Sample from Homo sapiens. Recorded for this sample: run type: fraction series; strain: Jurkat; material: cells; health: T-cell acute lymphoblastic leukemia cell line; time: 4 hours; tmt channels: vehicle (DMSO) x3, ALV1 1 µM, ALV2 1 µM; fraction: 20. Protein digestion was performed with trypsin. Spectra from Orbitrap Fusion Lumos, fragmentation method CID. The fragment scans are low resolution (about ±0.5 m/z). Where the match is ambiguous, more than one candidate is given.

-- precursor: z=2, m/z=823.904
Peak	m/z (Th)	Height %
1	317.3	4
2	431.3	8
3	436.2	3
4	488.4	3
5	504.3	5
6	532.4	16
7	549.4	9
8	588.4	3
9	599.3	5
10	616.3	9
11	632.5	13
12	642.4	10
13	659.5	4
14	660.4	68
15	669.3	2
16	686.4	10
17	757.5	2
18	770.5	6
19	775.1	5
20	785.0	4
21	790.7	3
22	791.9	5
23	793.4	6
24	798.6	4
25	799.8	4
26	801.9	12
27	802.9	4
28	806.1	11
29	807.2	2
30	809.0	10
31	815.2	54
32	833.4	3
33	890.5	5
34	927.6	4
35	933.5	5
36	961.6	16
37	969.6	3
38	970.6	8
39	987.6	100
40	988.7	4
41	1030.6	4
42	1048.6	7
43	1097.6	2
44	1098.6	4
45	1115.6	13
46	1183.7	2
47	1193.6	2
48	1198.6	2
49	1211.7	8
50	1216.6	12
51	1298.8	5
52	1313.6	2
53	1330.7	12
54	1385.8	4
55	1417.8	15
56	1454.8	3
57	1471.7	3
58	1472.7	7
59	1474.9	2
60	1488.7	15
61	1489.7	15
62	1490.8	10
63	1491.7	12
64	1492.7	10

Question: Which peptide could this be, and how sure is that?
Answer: [+229.1629]-SNTQPGFSYSSSR
Probability: 99%

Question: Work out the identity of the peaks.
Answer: [(436.2, "y4"), (599.3, "y5 +Y"), (686.4, "y6 +S"), (833.4, "y7 +F"), (890.5, "y8 +G"), (987.6, "y9 +P"), (1115.6, "y10 +Q"), (1216.6, "y11 +T"), (1330.7, "y12 +N"), (317.3, "b1 +[+229.1629]-S"), (431.3, "b2 +N"), (532.4, "b3 +T"), (660.4, "b4 +Q"), (757.5, "b5 +P"), (961.6, "b7 +GF"), (1048.6, "b8 +S"), (1211.7, "b9 +Y"), (1298.8, "b10 +S"), (1385.8, "b11 +S"), (1472.7, "b12 +S"), (669.3, "y6-NH3"), (969.6, "y9-H2O"), (970.6, "y9-NH3"), (1097.6, "y10-H2O"), (1098.6, "y10-NH3"), (549.4, "y10-H2O++"), (1198.6, "y11-H2O"), (1313.6, "y12-NH3"), (642.4, "b4-H2O"), (1030.6, "b8-H2O"), (1193.6, "b9-H2O"), (1454.8, "b12-H2O"), (504.3, "a3"), (632.5, "a4"), (1183.7, "a9"), (815.2, "p-H2O++"), (988.7, "y9 iso1")]

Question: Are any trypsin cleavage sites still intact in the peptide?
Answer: Zero.